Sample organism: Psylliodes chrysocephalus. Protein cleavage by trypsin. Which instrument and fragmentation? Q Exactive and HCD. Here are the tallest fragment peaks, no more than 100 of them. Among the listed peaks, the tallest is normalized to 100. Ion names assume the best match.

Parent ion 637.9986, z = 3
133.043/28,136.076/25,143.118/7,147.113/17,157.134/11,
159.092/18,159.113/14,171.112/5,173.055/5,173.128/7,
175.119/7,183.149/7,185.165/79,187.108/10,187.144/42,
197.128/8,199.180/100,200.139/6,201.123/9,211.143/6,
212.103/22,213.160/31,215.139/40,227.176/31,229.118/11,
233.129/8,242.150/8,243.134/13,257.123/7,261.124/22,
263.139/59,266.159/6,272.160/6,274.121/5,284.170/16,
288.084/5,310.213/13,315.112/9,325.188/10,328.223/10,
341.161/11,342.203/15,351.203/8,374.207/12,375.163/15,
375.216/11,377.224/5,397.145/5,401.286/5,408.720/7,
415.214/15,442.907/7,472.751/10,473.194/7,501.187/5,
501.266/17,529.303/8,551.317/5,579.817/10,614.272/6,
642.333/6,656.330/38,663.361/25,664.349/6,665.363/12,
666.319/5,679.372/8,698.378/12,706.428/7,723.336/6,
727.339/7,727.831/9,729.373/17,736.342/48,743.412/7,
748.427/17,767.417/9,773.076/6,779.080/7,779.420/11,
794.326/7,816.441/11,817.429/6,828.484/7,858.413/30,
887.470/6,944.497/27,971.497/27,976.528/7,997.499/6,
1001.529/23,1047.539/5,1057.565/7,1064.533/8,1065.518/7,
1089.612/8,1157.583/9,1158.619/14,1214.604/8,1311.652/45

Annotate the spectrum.
147.113 = y1 +K, 284.170 = y2 +H, 415.214 = y3 +M, 642.333 = y5 +NI, 729.373 = y6 +S, 858.413 = y7 +E, 971.497 = y8 +I, 1157.583 = y9 +W, 1214.604 = y10 +G, 1311.652 = y11 +P, 656.330 = y11^2, 736.342 = y12^2 +C[Carbamidomethyl], 227.176 = b2 +LI, 328.223 = b3 +T, 266.159 = y2-H2O, 727.339 = y12-H2O^2, 727.831 = y12-NH3^2, 310.213 = b3-H2O, 199.180 = a2, 315.112 = int. C[Carbamidomethyl]PG, 341.161 = int. PGW, 501.187 = int. C[Carbamidomethyl]PGW, 133.043 = Imm-C(cam), 159.092 = Imm-W

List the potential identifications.
LITIC[Carbamidomethyl]PGWIESNIMHK
Est. probability: 99%

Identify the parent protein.
Uncharacterized protein (PSYICH_LOCUS13008, A0A9P0GJU6), residues 180 to 195.

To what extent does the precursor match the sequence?
Calculated m/z: 637.9988; error: -0.4 ppm.

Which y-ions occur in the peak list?
y1, y2, y3, y5, y6, y7, y8, y9, y10, y11 and y12.